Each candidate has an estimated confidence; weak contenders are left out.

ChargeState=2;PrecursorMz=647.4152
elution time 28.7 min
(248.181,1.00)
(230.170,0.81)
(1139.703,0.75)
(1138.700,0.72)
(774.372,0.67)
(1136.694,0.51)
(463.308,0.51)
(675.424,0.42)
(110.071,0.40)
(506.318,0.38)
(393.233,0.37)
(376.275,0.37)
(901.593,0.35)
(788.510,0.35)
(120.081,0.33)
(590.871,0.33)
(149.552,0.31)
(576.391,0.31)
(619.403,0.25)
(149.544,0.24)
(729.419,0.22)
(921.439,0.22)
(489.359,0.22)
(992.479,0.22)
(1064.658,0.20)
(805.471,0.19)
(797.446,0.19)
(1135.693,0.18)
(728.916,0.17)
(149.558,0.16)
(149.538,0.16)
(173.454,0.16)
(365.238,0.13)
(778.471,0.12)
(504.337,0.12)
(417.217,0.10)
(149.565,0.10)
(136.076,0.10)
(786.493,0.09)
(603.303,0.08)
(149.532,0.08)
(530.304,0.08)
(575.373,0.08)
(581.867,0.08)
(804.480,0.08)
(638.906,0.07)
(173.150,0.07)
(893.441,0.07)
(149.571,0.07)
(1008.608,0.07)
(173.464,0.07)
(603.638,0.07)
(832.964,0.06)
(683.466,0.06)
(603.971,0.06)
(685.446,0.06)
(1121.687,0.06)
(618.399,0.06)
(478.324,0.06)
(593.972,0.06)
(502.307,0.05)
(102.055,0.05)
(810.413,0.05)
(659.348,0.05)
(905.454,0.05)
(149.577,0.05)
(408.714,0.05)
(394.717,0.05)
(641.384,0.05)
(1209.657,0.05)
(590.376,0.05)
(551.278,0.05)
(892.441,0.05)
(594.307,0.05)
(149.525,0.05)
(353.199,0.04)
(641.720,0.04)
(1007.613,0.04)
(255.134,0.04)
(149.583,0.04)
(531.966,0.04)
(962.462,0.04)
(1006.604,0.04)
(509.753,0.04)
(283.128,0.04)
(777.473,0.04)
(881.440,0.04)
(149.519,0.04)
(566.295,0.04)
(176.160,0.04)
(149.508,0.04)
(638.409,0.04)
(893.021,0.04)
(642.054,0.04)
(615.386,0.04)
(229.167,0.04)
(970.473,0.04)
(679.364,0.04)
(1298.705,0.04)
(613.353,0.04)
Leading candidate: (+229.16)-YLLGELK(+229.16)
Confidence: 50%
Next best: (+229.16)-YLIGELK(+229.16) [50%]
The I/L forms fit the peaks equally well.
Annotated peaks, taking the likeliest candidate:
ion	m/z
imm(E)	102.055
imm(Y)	136.076
intact tag	230.170
a1	365.238
y1	376.275
b1	393.233
a2	478.324
y2	489.359
b2	506.318
y3	618.399
b3	619.403
precursor-18^2	638.409
precursor-17^2	638.906
y4	675.424
a5	777.473
y5	788.510
b5	805.471
y6	901.593

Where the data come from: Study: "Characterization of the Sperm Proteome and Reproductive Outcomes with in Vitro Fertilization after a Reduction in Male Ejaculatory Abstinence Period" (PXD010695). The sample was prepared from Homo sapiens. Sample conditions: material: sperm from semen; clinical group: normal. Proteolytic enzyme: trypsin. Run on Orbitrap Fusion, fragmented with HCD.